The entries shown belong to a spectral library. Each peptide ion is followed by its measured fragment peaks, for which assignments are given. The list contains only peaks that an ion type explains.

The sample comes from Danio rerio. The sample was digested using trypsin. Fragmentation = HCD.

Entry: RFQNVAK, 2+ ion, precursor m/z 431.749
pico 129.103 intens. 41 = y1-18
pico 130.087 intens. 32 = y1-17
pico 147.113 intens. 41 = y1
pico 200.140 intens. 4 = y2-18
pico 218.151 intens. 26 = y2
pico 273.644 intens. 11 = b4^2
pico 304.178 intens. 7 = b2
pico 323.178 intens. 3 = b5^2
pico 423.234 intens. 4 = precursor-17^2
pico 518.283 intens. 8 = a4
pico 529.253 intens. 7 = b4-17
pico 546.279 intens. 100 = b4
pico 617.353 intens. 50 = a5
pico 628.322 intens. 3 = b5-17
pico 645.348 intens. 42 = b5
pico 688.391 intens. 30 = a6
pico 699.360 intens. 4 = b6-17
pico 706.390 intens. 3 = y6
pico 716.386 intens. 35 = b6
Reliability: almost certain, 99%

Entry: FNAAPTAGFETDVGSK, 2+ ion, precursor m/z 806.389
pico 171.113 intens. 6 = PT-28 internal
pico 181.098 intens. 4 = PT-18 internal
pico 186.088 intens. 8 = NA internal
pico 199.108 intens. 7 = PT internal
pico 234.124 intens. 6 = a2
pico 245.093 intens. 7 = b2-17
pico 252.135 intens. 6 = APT-18 internal
pico 257.125 intens. 9 = NAA internal
pico 262.119 intens. 89 = b2
pico 270.145 intens. 9 = APT internal
pico 291.167 intens. 10 = y3
pico 333.156 intens. 100 = b3
pico 376.199 intens. 5 = a4
pico 390.236 intens. 12 = y4
pico 404.193 intens. 9 = b4
pico 505.262 intens. 6 = y5
pico 604.794 intens. 13 = y12^2
pico 605.296 intens. 14 = y12^2 M+1
pico 606.311 intens. 12 = y6
pico 735.352 intens. 10 = y7
pico 882.419 intens. 6 = y8
pico 939.444 intens. 23 = y9
pico 1010.481 intens. 18 = y10
pico 1111.530 intens. 13 = y11
pico 1190.570 intens. 9 = y12-18
pico 1208.582 intens. 82 = y12
pico 1279.620 intens. 8 = y13
pico 1280.623 intens. 9 = y13 M+1
pico 1350.659 intens. 5 = y14
pico 1351.661 intens. 7 = y14 M+1
Reliability: almost certain, 99%